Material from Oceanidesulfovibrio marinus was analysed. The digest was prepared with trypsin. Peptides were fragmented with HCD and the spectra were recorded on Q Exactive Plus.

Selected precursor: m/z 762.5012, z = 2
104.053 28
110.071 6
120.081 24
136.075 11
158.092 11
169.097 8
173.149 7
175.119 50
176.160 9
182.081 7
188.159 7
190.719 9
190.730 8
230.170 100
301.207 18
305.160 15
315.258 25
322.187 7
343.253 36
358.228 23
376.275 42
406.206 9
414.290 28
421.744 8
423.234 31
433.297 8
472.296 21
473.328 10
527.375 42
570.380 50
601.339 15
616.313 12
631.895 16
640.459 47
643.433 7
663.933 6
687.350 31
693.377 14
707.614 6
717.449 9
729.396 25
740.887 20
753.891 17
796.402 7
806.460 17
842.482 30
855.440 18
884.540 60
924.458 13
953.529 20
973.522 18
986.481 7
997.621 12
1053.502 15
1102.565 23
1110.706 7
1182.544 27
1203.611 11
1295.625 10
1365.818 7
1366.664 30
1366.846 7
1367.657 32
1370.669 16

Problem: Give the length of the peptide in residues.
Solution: Residue count: 11.

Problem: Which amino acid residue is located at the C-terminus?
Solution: K, that is, lysine.

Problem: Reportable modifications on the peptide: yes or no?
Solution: Yep: a TMT 6/10/11-plex tag on the N-terminus and a TMT 6/10/11-plex tag on K11.

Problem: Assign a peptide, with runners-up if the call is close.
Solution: [TMT6plex]-AIILPGSGPLK[TMT6plex] (99%)

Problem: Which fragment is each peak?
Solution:
m/z 376.275: y1
m/z 643.433: y4
m/z 884.540: y7
m/z 997.621: y8
m/z 1110.706: y9
m/z 301.207: b1
m/z 414.290: b2
m/z 527.375: b3
m/z 640.459: b4
m/z 230.170: intact tag

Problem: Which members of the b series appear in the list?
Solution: b1, b2, b3 and b4.

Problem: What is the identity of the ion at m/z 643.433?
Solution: For m/z 643.433, the assignment is y4: the last 4 residues (GPLK), charge 1+.